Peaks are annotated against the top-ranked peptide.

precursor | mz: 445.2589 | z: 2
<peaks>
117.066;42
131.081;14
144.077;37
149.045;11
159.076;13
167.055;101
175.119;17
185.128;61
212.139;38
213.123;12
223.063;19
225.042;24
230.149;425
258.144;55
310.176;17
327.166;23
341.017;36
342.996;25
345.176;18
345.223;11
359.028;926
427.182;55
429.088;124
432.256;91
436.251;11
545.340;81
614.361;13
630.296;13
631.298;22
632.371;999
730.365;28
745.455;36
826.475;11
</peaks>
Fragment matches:
ion	m/z
a1	117.07
y1	175.12
a2	230.15
b2	258.14
b3-18	327.17
b3	345.18
y3	345.22
y4	432.26
p-18^2	436.25
y5	545.34
y6-18	614.36
y6	632.37
y7	745.46
Top candidate: (cam)-SISISVAR
Confidence in the match: 85%
Alternative assignments: none in contention
Modified residues: carbamidomethylation on the N-terminus
Elemental formula: C37H68N12O13
Intensity explained: 53%
Backbone bonds with an ion: 6 of 7
Protein: Keratin, type II cytoskeletal 1 (KRT1, P04264)
Position in protein: 75-82
Species: Homo sapiens

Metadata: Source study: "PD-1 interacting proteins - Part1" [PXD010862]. Biological source: Mus musculus. The sample: material: CD4+ effector T cells; extract: Strep-Tactin affinity purification of PD-1 complexes. Digestion: trypsin. Acquired on Orbitrap Fusion Lumos. Fragments with a clear isotope pattern were recalculated as singly charged ions.